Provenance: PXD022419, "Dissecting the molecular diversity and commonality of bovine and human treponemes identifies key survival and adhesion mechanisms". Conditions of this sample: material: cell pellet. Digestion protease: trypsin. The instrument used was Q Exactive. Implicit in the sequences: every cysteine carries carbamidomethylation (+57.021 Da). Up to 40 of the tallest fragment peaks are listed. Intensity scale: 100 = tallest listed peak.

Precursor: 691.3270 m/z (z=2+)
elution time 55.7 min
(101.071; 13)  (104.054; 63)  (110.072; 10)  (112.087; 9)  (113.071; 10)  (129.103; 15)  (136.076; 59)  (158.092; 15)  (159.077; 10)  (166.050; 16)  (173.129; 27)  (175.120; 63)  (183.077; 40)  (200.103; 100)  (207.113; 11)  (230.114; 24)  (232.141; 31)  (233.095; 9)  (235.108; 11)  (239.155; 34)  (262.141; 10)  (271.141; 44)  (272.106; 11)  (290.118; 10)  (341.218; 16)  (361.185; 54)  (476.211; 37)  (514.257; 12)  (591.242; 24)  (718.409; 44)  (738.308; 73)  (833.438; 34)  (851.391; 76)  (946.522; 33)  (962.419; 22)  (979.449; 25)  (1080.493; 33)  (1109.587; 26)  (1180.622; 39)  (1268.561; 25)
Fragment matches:
* 175.12 = y1+
* 232.14 = y2+
* 361.19 = y3+
* 476.21 = y4+
* 591.24 = y5+
* 738.31 = y6+
* 851.39 = y7+
* 979.45 = y8+
* 1080.49 = y9+
* 1268.56 = y11+
* 158.09 = y1-NH3+
* 962.42 = y8-NH3+
* 230.11 = TQ internal
* 233.10 = MT internal
* 272.11 = GMT-H2O internal
* 290.12 = GMT internal
* 101.07 = Imm-Q
* 104.05 = Imm-M
* 112.09 = Imm-R-NH3
Best candidate: IGMTQLFDDEGR 99%
Modified residues: none | Chemical formula: C58H92N16O21S | Calculated mass: 1380.6344 Da | Precursor mass error: +3.7 ppm | Share of listed intensity explained: 51% | Bonds covered: 10 of 11 | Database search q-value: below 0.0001 | Source protein: Large ribosomal subunit protein uL3 (rplC, A0AA87NT12) | Observed mass: 1380.639 Da | Residues the ladder does not order: G2-M3
Further peaks fit a co-eluting peptide: AQAYIDTLLTDR (2+, m/z 690.36): b2+ 200.10, b3+ 271.14, y6+ 718.41, y7+ 833.44, y8+ 946.52, y9+ 1109.59, y10+ 1180.62